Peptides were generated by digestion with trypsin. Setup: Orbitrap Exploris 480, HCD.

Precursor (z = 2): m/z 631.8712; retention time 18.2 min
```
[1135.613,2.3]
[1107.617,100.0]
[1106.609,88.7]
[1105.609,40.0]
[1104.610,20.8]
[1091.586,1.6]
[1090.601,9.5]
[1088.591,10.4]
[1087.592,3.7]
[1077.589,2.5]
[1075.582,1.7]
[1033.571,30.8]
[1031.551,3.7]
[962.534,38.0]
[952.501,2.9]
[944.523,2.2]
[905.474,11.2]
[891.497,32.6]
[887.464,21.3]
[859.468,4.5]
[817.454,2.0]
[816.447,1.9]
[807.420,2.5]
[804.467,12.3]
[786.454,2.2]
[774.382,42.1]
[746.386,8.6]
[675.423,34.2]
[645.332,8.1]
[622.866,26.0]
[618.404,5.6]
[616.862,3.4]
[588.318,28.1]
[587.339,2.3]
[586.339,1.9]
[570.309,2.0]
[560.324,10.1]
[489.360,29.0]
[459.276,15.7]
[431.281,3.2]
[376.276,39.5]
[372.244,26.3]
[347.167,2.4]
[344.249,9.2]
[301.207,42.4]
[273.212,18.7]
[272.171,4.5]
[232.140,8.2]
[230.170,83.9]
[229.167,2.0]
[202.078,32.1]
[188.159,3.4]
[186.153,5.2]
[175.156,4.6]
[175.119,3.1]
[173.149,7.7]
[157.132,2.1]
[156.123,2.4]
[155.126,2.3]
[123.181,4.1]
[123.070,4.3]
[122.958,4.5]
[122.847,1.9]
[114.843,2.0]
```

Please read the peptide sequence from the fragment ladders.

Taking the precursor at m/z 631.8712 with its charge of 2+, we get a neutral mass of 1261.728 Da.

y-ion series, C-terminus onward, starting at 19.018 (water plus a proton):
y1 376.276: +357.258 = K(+229.16)
y2 489.360: +113.084 = L/I
y3 618.404: +129.044 = E
y4 675.423: +57.019 = G
y5 804.467: +129.044 = E
y6 891.497: +87.030 = S
y7 962.534: +71.037 = A
Intact peptide (MH+) less the final y ion: 300.20 = A with the terminal +229.16

b ladder as read from the N-terminus, with a proton (1.007) as the base:
b1 301.207: +300.200 = A with the terminal +229.16
b2 372.244: +71.037 = A
b3 459.276: +87.032 = S
b4 588.318: +129.042 = E
b ion 774.382: +186.064 = a gap that may be W, or A + D, or E + G (this step gives no order)
b ion 887.464: +113.082 = L/I
From the final b ion to the full peptide (MH+, water subtracted): 357.26 = K(+229.16)

The sequence assigned to this spectrum is (tmt)-AASEGELK(tmt), and its computed mass is 1261.728 Da. Caveat: nothing in these steps tells L from I.

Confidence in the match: firm, 99%
Marked peaks: {"intact tag": 230.170, "b1": 301.207, "b6": 774.382, "y1": 376.276, "y7": 962.534, "y4": 675.423, "y6": 891.497, "y2": 489.360, "b4": 588.318, "b2": 372.244, "precursor-H2O(2+)": 622.866, "b7": 887.464, "a1": 273.212, "b3": 459.276, "y5": 804.467, "a4": 560.324, "a2": 344.249, "a6": 746.386, "y3": 618.404, "a7": 859.468, "a3": 431.281, "y5-H2O": 786.454, "y7-H2O": 944.523, "b4-H2O": 570.309}